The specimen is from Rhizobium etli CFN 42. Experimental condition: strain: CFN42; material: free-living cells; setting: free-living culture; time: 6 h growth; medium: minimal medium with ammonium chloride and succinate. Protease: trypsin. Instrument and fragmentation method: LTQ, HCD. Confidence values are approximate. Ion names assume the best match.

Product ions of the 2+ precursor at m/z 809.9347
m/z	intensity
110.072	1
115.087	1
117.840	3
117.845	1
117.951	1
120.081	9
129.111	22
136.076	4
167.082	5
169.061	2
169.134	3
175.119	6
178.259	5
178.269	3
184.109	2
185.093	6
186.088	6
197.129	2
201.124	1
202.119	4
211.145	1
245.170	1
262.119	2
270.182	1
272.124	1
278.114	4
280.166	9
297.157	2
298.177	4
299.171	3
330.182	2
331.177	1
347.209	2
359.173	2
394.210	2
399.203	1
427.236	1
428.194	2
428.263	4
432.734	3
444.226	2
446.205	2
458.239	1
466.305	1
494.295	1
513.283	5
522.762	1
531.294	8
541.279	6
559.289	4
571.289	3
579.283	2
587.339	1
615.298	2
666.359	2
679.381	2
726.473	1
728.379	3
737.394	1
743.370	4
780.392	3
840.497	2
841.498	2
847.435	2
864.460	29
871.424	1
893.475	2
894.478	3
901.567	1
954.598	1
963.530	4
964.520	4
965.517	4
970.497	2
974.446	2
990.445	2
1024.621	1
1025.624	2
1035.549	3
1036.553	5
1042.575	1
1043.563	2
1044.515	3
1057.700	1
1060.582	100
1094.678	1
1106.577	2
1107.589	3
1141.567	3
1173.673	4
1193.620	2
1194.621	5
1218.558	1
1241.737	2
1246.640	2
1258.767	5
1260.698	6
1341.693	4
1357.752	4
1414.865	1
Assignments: 1060.582 -> y10; 864.460 -> y8; 120.081 -> immonium F; 280.166 -> internal-PSL-H2O; 531.294 -> a6; 175.119 -> y1; 541.279 -> b6-H2O; 185.093 -> internal-PS; 1260.698 -> y12; 167.082 -> internal-PS-H2O; 559.289 -> b6; 1357.752 -> y13; 298.177 -> internal-PSL; 1173.673 -> y11; 963.530 -> y9; 432.734 -> y8++; 169.134 -> internal-PV-CO; 428.194 -> b5-H2O; 262.119 -> b3; 197.129 -> internal-PV; 1043.563 -> y10-NH3; 679.381 -> y13++; 446.205 -> b5; 847.435 -> y8-NH3; 666.359 -> y6; 359.173 -> b4; 1042.575 -> y10-H2O; 201.124 -> internal-SL; 211.145 -> internal-LP; 587.339 -> y11++; 737.394 -> b8-H2O; 494.295 -> internal-PSLPV; 331.177 -> a4
Assignment: GGFPSLPVPTSGLSFR - 99%
Mods: none
Matched intensity: 57%
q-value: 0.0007
Organism: Rhizobium etli
Observed mass: 1617.855 Da